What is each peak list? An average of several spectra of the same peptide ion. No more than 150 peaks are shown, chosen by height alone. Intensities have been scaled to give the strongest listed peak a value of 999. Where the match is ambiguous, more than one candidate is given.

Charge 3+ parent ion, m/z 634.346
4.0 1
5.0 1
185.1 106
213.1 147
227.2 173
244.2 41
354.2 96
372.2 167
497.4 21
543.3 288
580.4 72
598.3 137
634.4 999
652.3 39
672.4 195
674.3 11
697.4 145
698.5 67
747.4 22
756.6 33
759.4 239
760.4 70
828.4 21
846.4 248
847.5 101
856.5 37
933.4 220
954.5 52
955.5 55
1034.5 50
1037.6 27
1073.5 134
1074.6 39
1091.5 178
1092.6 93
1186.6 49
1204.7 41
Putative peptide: EELLIVLGTSSSESALPR, 0.99
Mods: none; Molecular formula: C82H141N21O30; Theoretical neutral mass: 1900.0153 Da; Share of listed intensity explained: 58%; Bonds covered: 10 of 17; Protein match: Aerobic C4-dicarboxylate transport protein (dctA, P0A830); Organism: Escherichia coli
Peak labels:
543.3  y5
672.4  y6
759.4  y7
846.4  y8
933.4  y9
1034.5  y10
1091.5  y11
1204.7  y12
652.3  y13^2
372.2  b3
598.3  b5
697.4  b6
828.4  y8-18
1186.6  y12-18
756.6  y15-18^2
354.2  b3-18
580.4  b5-18
1037.6  b10-18
698.5  b6 isotope
760.4  y7 isotope
847.5  y8 isotope
1092.6  y11 isotope

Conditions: In terms of species, the sample is from Escherichia coli. Fragmentation type: HCD. The fragment scans are low resolution (about ±0.5 m/z).